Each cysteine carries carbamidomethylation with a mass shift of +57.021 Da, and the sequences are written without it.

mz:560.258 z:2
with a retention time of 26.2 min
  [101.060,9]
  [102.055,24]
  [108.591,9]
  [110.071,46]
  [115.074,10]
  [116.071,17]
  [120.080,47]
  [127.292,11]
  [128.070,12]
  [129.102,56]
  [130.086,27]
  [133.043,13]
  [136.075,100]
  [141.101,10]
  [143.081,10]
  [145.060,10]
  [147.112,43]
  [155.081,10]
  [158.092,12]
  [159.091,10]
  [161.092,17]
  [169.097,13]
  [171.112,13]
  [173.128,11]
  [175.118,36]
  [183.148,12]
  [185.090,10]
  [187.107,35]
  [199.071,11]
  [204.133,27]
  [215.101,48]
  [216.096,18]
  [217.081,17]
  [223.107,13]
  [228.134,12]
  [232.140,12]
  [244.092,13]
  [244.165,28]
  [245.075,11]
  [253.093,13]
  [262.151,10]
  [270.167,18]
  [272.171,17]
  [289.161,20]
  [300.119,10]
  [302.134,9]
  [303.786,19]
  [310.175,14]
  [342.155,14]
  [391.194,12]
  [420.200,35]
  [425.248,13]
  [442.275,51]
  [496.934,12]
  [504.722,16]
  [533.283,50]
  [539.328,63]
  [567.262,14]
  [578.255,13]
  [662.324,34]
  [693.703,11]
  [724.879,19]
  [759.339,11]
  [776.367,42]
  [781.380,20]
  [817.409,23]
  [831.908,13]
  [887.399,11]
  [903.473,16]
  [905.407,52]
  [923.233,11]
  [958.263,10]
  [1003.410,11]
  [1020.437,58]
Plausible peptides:
1) VDENELMNR, 0.99
Protein match: Hemicentin-1-like (LOC116305919, A0A6P8IWL0); Residues: 438-446; Measured neutral mass: 1118.501 Da; Order taken from the database: none
Annotation: [(102.06, "Imm-E"), (158.09, "y_1-NH3"), (175.12, "y_1"), (187.11, "a_2"), (215.10, "b_2"), (289.16, "y_2"), (420.20, "y_3"), (533.28, "y_4"), (662.32, "y_5"), (759.34, "y_6-NH3"), (776.37, "y_6"), (887.40, "y_7-H2O"), (905.41, "y_7"), (1003.41, "y_8-NH3"), (1020.44, "y_8")]

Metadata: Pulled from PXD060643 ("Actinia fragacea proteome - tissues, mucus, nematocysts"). The sample analysed here came from Actinia fragacea. enzyme=trypsin. Spectra were acquired by HCD fragmentation; the instrument was Q Exactive HF.